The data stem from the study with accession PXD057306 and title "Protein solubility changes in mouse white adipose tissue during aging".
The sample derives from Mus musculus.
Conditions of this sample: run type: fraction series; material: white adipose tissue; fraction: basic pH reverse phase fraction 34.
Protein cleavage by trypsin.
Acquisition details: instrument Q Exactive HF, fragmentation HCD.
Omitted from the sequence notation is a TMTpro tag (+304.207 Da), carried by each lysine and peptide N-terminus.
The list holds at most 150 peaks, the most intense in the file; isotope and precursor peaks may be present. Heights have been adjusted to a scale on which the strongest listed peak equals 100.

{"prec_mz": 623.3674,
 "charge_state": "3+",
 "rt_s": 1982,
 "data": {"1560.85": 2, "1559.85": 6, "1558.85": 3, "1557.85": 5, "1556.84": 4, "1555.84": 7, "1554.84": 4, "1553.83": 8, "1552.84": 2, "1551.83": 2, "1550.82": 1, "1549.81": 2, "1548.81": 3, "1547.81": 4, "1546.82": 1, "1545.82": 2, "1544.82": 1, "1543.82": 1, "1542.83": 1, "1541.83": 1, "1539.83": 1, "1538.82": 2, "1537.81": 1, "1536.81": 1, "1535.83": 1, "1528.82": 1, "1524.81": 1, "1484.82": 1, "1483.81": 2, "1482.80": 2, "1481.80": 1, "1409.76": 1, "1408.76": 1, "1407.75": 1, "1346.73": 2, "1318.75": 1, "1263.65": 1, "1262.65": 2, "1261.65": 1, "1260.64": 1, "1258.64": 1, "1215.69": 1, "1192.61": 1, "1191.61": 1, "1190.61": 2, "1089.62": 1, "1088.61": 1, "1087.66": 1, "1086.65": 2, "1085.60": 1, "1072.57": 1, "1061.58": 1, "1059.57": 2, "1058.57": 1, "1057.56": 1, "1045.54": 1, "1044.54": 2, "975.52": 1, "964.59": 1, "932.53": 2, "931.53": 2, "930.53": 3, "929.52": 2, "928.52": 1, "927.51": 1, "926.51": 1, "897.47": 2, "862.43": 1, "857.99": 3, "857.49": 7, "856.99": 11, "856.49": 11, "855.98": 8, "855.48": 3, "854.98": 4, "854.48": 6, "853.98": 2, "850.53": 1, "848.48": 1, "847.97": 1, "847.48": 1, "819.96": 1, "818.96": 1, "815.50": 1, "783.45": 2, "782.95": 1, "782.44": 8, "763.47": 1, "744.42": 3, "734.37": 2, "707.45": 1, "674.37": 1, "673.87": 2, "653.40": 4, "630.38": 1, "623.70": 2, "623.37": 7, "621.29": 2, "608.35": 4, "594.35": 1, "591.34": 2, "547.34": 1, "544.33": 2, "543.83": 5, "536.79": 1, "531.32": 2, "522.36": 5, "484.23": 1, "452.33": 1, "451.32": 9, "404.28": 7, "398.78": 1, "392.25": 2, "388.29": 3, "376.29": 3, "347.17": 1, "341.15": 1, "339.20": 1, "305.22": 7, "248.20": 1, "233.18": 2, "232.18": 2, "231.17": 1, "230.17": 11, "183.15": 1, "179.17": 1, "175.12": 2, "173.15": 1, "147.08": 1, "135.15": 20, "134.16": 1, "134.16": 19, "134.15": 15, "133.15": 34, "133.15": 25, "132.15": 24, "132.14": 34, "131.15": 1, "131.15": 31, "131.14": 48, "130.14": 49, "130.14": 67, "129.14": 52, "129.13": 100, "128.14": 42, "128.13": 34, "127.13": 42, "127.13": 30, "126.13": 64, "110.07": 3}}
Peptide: SKFDEMAK
Confidence: 99%
Mods: only the fixed ones | Explained intensity: 79% | Bond coverage: 7 of 7 | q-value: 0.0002 | Taxon: Mus musculus | Stretches of unproven order: none
Annotated peaks: 129.13 is reporter; 130.14 is reporter; 126.13 is reporter; 129.14 is reporter; 130.14 is reporter; 131.14 is reporter; 128.14 is reporter; 127.13 is reporter; 133.15 is reporter; 132.14 is reporter; 128.13 is reporter; 131.15 is reporter; 127.13 is reporter; 133.15 is reporter; 132.15 is reporter; 135.15 is reporter; 134.16 is reporter; 134.15 is reporter; 451.32 is y1; 782.44 is y4; 623.37 is precursor^3; 305.22 is tag ion; 522.36 is y2; 543.83 is b4^2; 608.35 is b5^2; 653.40 is y3; 392.25 is b1; 544.33 is b4^2+i; 673.87 is b6^2; 1044.54 is y6; 1086.65 is b4; 897.47 is y5; 623.70 is precursor^3+i; 783.45 is y4+i; 1346.73 is b6; 674.37 is b6^2+i; 131.15 is reporter; 1045.54 is y6+i; 1215.69 is b5; 134.16 is reporter; 452.33 is y1+i; 1087.66 is b4+i